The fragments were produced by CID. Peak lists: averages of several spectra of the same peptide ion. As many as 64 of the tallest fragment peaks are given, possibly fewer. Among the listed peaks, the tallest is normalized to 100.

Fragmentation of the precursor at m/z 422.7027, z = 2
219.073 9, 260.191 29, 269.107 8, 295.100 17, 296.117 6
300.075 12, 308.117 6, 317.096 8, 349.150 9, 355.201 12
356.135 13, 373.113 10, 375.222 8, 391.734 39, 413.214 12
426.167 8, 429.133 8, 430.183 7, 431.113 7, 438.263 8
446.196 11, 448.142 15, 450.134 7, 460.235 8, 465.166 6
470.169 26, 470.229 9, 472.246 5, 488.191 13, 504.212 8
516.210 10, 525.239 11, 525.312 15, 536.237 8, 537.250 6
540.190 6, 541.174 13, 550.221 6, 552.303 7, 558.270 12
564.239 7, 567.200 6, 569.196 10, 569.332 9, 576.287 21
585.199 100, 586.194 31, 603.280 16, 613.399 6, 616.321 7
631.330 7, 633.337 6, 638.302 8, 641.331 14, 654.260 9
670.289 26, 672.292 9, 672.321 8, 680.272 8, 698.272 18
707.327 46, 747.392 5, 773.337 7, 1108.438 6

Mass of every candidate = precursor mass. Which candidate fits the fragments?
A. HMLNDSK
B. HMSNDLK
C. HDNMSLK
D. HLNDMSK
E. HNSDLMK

Pick B, HMSNDLK.

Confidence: 98%
Fragment matches:
260.191	y2
375.222	y3
576.287	y5
707.327	y6
269.107	b2
356.135	b3
470.169	b4
585.199	b5
698.272	b6
472.246	y4-NH3
558.270	y5-H2O
567.200	b5-H2O
680.272	b6-H2O
670.289	a6
430.183	int SNDL
448.142	int MSND
586.194	b5 13C